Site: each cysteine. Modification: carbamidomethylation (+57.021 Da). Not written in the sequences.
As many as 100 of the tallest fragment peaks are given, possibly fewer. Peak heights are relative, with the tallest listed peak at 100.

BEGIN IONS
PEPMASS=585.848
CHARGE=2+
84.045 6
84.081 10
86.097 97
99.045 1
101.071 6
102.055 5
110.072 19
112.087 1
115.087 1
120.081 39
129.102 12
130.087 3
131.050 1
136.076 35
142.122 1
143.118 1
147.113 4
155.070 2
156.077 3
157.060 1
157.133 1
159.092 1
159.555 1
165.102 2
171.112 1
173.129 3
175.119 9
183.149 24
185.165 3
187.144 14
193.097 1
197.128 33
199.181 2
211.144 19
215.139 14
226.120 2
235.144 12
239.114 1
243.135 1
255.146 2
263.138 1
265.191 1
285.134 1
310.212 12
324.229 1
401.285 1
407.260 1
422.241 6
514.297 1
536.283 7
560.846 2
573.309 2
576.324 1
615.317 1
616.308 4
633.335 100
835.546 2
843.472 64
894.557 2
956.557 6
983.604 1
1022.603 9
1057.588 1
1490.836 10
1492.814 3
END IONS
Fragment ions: 175.12 y_1 +R | 536.28 y_4 +PYT | 633.34 y_5 +P | 843.47 y_7 +PL | 422.24 y_7^2 | 956.56 y_8 +L | 215.14 b_2 +IT | 616.31 y_5-NH3 | 197.13 b_2-H2O | 310.21 b_3-H2O | 187.14 a_2 | 183.15 internal-LP-CO | 211.14 internal-LP | 324.23 internal-LPL | 86.10 imm L/I | 112.09 imm R-NH3 | 136.08 imm Y
Proposed sequence: ITLPLPPYTR [99%]
PTMs: none
Calculated monoisotopic mass: 1169.6808 Da
Share of listed intensity explained: 70%
Cleavages seen: 5 of 9

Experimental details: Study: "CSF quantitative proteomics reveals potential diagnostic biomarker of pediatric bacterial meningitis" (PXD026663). Organism(s): Homo sapiens. Recorded for this sample: material: cerebrospinal fluid. Enzymatic digestion was performed using trypsin. Run on Q Exactive. These are deconvoluted peaks, so an ion of higher charge, the precursor included, can appear at its 1+ m/z.